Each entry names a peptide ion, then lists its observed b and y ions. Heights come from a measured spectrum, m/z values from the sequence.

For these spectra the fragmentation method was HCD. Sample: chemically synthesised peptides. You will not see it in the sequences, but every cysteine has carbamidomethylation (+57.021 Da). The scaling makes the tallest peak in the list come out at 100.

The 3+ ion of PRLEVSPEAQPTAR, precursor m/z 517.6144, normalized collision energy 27
175.1190	2	y1
222.6319	14	y4^2
246.1561	2	y2
254.1611	1	b2
298.1818	2	b5^2
322.1797	1	y6^2
341.6978	7	b6^2
347.2037	3	y3
390.2242	9	b7^2
435.2274	42	y8^2
444.2565	100	y4
454.7455	19	b8^2
478.7434	4	y9^2
490.2640	16	b9^2
496.2878	7	b4
554.2933	10	b10^2
572.3151	19	y5
595.3562	17	b5
643.3522	25	y6
682.3882	52	b6
772.3948	8	y7
869.4476	10	y8
908.4836	19	b8
979.5208	11	b9
1107.5793	5	b10

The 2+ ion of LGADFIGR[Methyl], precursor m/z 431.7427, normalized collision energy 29
171.1128	32	b2
189.1346	5	y1
242.1499	6	b3
246.1561	12	y2
253.6579	2	y4^2
311.1714	2	y5^2
357.1768	5	b4
359.2401	19	y3
504.2453	2	b5
506.3085	37	y4
621.3355	37	y5
692.3726	37	y6
749.3940	100	y7

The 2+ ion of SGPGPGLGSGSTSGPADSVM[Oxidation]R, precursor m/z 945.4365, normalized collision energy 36
145.0608	8	b2
175.1190	47	y1
242.1135	17	b3
299.1350	39	b4
322.1544	17	y2
396.1878	8	b5
421.2228	6	y3
453.2092	8	b6
508.2548	100	y4
566.2933	28	b7
623.2817	19	y5
694.3188	6	y6
710.3468	17	b9
767.3682	11	b10
791.3716	31	y7
796.3727	50	y17^2
824.8834	11	y18^2
848.3931	39	y8
854.4003	8	b11
873.4098	33	y19^2
901.9205	3	y20^2
935.4251	28	y9
955.4479	6	b12
1036.4728	22	y10
1099.5015	6	b14
1123.5048	17	y11
1180.5262	33	y12
1267.5583	28	y13
1324.5797	81	y14
1437.6638	11	y15
1494.6853	11	y16
1591.7380	8	y17
1648.7595	11	y18